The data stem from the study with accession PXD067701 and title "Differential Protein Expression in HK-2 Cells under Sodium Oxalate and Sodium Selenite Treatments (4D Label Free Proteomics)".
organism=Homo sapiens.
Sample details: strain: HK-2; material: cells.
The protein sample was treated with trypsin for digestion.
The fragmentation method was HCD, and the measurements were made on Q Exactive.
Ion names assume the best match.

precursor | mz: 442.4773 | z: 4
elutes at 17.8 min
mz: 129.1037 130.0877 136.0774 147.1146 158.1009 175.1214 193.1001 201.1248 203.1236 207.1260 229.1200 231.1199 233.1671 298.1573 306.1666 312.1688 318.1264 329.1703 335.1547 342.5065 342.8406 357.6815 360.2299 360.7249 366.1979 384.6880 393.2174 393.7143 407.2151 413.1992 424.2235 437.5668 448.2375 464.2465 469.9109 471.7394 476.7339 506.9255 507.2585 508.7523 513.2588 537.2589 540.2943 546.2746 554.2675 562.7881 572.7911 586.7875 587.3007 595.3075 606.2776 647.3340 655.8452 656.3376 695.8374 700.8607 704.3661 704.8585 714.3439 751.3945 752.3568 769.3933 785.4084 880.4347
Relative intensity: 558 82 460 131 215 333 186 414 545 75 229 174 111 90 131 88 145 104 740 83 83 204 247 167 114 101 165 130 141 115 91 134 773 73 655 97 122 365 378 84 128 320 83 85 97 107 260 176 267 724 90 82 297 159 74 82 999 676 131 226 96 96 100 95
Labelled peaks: 704.3661 y11^2, 448.2375 y3, 335.1547 y2, 595.3075 y4, 469.9109 y11^3, 203.1236 a2, 201.1248 internal VE-CO, 175.1214 y1, 537.2589 b9^2, 655.8452 y10^2, 587.3007 y9^2, 360.2299 internal VFI, 229.1200 internal VE, 751.3945 y6, 586.7875 b10^2, 231.1199 b2, 318.1264 y2-NH3, 437.5668 y10^3, 880.4347 y7, 298.1573 y4^2, 508.7523 b8^2, 647.3340 y10-NH3^2, 695.8374 y11-NH3^2
Best match: MVEPHRHEGVFIC(cam)R
Confidence: 99%
Competing matches: none in contention
Calculated mass: 1765.8505 Da | Mass error: +16.7 ppm | Matched intensity: 54% | Bond coverage: 11 of 13 | Species: Homo sapiens | Specificity: one end was not made by the enzyme | Stretches of unproven order: M1-V2, R6-H7